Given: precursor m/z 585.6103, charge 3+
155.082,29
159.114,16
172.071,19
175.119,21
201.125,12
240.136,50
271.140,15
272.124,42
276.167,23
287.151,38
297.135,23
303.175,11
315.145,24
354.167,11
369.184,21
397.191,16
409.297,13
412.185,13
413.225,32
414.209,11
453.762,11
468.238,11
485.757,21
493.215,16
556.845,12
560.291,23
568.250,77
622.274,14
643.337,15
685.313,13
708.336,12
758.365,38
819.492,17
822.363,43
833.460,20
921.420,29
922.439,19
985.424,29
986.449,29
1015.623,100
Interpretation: EKEVGNLYDM[Oxidation]FHTR [0.99]
Molecular formula: C76H115N21O25S; Monoisotopic mass: 1753.8094 Da; Mass error: -0.2 ppm; Explained intensity: 31%; Organism: Mus musculus; Observed mass: 1753.809 Da
Labelled peaks:
175.119 y1
276.167 y2
413.225 y3
560.291 y4
354.167 y5²⁺
822.363 y6
985.424 y7
493.215 y7²⁺
921.420 y7-CH4SO
240.136 b2-H2O
468.238 b4-H2O
271.140 internal-VGN

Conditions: The analysed material came from Mus musculus. Cleaved with trypsin. Instrument: Orbitrap Exploris 480, HCD.